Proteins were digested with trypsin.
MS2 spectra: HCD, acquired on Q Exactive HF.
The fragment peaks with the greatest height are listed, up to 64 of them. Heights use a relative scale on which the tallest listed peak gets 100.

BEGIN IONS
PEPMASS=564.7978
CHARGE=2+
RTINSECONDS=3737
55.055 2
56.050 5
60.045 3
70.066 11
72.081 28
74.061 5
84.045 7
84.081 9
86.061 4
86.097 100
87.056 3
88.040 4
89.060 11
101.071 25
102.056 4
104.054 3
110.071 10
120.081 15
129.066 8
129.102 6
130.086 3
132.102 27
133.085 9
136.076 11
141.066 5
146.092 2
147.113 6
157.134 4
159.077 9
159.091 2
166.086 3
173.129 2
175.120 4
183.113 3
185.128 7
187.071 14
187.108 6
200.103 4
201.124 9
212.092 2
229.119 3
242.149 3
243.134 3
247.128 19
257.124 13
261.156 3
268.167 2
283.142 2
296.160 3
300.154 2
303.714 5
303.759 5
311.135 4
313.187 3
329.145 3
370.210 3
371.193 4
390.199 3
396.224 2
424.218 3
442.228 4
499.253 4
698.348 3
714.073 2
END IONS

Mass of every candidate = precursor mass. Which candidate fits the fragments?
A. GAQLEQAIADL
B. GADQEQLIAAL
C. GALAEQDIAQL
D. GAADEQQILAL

(A)
Counting the matched b and y ions gives 7 for A, 2 for B, 5 for C and 3 for D.

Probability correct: 99%
Fragment matches:
  84.045 imm E-H2O
  86.097 imm L/I
  88.040 imm D
  101.071 a2
  102.056 imm E
  129.066 b2
  132.102 y1
  157.134 int(AI-CO)
  159.077 int(AD-CO)
  185.128 int(AI)
  187.071 int(AD)
  200.103 int(AQ)
  229.119 y2-H2O
  242.149 int(QL)
  243.134 int(LE)
  247.128 y2
  257.124 b3
  300.154 y3-H2O
  311.135 int(EQA-H2O)
  313.187 int(AQL)
  329.145 int(EQA)
  370.210 b4
  371.193 int(QLE)
  442.228 int(AQLE)
  499.253 b5
  698.348 b7